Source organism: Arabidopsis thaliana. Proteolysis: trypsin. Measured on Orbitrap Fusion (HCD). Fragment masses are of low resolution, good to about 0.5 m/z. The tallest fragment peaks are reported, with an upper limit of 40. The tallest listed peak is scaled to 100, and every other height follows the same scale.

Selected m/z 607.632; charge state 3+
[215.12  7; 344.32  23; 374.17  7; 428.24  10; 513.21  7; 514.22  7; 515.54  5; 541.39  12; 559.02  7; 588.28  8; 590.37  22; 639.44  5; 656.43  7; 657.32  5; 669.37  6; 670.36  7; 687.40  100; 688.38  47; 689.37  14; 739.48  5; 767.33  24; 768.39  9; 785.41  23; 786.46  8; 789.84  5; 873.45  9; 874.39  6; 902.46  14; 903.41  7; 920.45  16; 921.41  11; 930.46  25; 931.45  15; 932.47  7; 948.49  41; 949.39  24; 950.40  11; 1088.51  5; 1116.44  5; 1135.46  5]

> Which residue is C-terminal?
Lysine (K).

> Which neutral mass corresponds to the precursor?
1819.874 Da [(m/z − 1.00728) × 3].

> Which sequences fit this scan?
- ELEREQYWPSENLK, 99%

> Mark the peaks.
| m/z | ion |
|---|---|
| 215.12 | a2 |
| 344.32 | y6++ or a3 |
| 374.17 | y3 |
| 428.24 | y7-H2O++ |
| 590.37 | y5 |
| 669.37 | y6-H2O |
| 670.36 | y6-NH3 |
| 687.40 | y6 |
| 688.38 | y6 isotope |
| 767.33 | b6-H2O |
| 785.41 | b6 |
| 786.46 | b6 isotope |
| 789.84 | y12++ |
| 873.45 | y7 |
| 874.39 | y7 isotope |
| 920.45 | a7 |
| 930.46 | b7-H2O |
| 931.45 | b7-H2O isotope |
| 948.49 | b7 |
| 949.39 | b7 isotope |
| 1116.44 | b8-H2O |

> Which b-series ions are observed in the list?
b6 and b7.

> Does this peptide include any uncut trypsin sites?
The sequence shows 1: after R4.

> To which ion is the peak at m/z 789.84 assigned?
mz=789.84; ion=y12++; description=the last 12 residues (EREQYWPSENLK), charge 2+

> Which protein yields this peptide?
GDP-mannose 3,5-epimerase (At5g28840, Q93VR3), residues 16 to 29.